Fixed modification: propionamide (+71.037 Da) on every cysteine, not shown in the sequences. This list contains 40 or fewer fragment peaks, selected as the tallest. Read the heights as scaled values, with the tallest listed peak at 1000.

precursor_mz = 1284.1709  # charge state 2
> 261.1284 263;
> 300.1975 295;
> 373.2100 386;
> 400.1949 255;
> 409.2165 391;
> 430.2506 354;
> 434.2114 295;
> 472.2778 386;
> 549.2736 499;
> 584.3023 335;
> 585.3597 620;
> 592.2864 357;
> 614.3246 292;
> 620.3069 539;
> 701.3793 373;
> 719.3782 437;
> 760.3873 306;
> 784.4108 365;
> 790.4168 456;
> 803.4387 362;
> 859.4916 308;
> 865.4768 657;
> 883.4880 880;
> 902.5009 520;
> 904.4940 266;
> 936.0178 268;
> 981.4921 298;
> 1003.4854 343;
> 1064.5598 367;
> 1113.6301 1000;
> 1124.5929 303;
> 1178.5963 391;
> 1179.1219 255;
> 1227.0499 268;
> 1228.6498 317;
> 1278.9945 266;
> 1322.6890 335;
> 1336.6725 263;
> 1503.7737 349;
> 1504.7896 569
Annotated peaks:
- y4, 549.2736
- y5, 620.3069
- y6, 719.3782
- y7, 790.4168
- y10, 1113.6301
- y11, 1228.6498
- y14, 1503.7737
- b3, 300.1975
- b5, 472.2778
- b8, 701.3793
- b11, 1064.5598
- b9-H2O, 784.4108
- b10-H2O, 883.4880
- y14 iso1, 1504.7896
Peptide candidates:
* LVSATAGTTVYGAFDPLLAVADICK (good)
Chemical formula: C116H187N27O36S
Bonds covered: 10 of 24
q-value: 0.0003
From protein: Glutamate decarboxylase 2 (GAD2, Q05329)
Protein positions: 331-355
Organism: Homo sapiens
Measured neutral mass: 2566.327 Da
Termini: one end was not made by the enzyme
Residues the ladder does not order: L1-S3, A4-T5, A6-T8, T9-Y11, G12-F14, P16-L18, D22-K25

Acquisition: Sample: Homo sapiens. Recorded for this sample: material: cerebral cortex; clinical group: chronic traumatic encephalopathy; extract: sarkosyl-insoluble fraction. Enzyme: trypsin. Measurements were performed with timsTOF Pro as the instrument.